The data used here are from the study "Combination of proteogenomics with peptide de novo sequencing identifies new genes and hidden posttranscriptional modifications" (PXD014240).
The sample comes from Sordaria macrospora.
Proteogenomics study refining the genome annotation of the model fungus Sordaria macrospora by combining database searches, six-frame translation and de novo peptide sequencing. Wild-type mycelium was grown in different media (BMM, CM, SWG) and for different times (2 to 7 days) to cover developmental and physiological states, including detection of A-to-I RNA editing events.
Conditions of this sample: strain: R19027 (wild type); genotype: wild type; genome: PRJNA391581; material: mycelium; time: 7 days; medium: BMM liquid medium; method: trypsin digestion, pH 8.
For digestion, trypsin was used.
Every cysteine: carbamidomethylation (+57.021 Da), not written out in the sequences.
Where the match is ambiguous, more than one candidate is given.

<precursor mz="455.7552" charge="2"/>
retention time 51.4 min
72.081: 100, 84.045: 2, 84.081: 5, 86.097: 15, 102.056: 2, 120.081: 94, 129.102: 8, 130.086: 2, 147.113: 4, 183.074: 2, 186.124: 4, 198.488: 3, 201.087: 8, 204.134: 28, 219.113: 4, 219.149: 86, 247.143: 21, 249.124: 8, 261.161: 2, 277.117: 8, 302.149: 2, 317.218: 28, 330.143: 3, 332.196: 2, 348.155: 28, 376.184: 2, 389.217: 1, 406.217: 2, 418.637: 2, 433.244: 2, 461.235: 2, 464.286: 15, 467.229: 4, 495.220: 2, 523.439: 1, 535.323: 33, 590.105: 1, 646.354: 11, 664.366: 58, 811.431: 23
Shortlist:
  VFEAFLGK (confident)
Modified residues: none; Precursor error: -0.2 ppm; Matched intensity: 98%; Species: Sordaria macrospora; Precursor neutral mass: 909.496 Da; Termini: one end was not made by the enzyme
Peak assignments: immonium V (72.08); immonium E-H2O (84.05); immonium K-NH3 (84.08); immonium L/I (86.10); immonium E (102.06); immonium F (120.08); y1-H2O+ (129.10); y1-NH3+ (130.09); y1+ (147.11); internal EA-H2O (183.07); y2-H2O+ (186.12); internal EA (201.09); y2+ (204.13); internal AF (219.11); a2+ (219.15); b2+ (247.14); internal FE-CO (249.12); internal FL (261.16); internal FE (277.12); y3+ (317.22); internal FEA-H2O (330.14); internal AFL (332.20); internal FEA (348.16); b3+ (376.18); internal AFLG (389.22); y7++ (406.22); internal EAFL (461.24); y4+ (464.29); internal FEAF (495.22); y5+ (535.32); y6-H2O+ (646.35); y6+ (664.37); y7+ (811.43)